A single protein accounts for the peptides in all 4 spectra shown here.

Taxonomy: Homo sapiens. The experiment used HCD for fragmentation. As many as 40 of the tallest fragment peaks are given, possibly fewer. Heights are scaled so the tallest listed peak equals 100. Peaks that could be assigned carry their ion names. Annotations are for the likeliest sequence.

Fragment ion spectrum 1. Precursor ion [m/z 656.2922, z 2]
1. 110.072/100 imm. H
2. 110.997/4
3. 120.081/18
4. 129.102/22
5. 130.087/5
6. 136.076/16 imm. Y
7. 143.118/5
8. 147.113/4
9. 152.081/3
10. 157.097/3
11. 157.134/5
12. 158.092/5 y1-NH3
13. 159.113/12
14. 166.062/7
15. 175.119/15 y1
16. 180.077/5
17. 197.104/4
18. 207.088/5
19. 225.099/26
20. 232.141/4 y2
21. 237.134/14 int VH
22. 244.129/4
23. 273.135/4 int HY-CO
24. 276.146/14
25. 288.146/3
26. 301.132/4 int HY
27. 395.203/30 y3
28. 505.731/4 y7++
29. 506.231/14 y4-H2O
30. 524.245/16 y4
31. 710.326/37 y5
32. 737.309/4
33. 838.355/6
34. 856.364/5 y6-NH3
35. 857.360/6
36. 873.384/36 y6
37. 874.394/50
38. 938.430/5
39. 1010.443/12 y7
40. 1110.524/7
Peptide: SDVHYWEYGR [99%]

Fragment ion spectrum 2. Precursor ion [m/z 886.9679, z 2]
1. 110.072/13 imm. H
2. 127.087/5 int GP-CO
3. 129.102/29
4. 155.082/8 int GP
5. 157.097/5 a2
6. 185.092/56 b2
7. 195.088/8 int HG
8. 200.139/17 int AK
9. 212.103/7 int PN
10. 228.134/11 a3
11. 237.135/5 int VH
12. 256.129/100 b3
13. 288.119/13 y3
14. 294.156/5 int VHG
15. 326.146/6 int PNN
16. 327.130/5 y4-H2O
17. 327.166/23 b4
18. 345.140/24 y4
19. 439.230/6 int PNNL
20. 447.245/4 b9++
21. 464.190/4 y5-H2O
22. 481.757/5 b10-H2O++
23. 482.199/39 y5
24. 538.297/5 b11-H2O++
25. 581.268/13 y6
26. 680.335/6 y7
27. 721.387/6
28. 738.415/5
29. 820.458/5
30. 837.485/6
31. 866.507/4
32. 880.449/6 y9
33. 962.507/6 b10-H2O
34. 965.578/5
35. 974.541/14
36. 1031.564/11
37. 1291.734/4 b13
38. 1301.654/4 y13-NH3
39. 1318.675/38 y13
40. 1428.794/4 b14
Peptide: (ac)-AAAAKPNNLSLVVHGPGD [99%]

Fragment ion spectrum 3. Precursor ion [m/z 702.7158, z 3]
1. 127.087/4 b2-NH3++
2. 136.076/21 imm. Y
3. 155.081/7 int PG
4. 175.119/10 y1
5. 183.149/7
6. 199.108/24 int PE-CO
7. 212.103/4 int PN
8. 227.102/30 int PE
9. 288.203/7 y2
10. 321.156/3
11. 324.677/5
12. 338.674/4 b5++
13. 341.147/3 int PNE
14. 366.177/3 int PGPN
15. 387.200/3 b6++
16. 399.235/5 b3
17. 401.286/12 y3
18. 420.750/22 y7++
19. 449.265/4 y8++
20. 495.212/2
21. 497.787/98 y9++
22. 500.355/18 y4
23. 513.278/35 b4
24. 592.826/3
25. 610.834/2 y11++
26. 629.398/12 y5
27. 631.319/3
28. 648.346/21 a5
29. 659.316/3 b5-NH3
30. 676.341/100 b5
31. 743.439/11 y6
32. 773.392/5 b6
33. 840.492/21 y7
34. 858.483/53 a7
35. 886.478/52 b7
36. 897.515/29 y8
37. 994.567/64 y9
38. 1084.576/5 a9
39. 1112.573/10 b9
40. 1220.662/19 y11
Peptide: RLENYPIPEPGPNEVLLR [99%]

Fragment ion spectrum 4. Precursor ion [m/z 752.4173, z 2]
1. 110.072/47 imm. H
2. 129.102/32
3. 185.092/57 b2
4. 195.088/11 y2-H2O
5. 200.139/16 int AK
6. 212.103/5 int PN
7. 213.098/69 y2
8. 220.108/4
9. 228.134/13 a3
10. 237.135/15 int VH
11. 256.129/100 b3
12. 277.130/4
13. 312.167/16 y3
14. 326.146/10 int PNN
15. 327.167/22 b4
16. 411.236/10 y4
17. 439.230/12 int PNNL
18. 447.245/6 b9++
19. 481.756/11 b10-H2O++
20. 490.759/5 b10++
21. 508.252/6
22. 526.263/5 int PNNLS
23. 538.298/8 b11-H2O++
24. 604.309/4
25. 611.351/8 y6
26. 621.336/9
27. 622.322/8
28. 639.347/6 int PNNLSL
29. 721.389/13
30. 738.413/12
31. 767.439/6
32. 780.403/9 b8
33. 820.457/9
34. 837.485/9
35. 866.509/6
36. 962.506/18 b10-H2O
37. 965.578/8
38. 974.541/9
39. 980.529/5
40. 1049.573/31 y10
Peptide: (ac)-AAAAKPNNLSLVVHG [99%]

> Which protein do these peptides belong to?
Sorbitol dehydrogenase (SORD, Q00796).

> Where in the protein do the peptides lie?
AAAAKPNNLSLVVHG (2-16), AAAAKPNNLSLVVHGPGD (2-19), RLENYPIPEPGPNEVLLR (21-38), SDVHYWEYGR (47-56).

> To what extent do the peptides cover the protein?
They account for 46 of the protein's 357 residues (13%).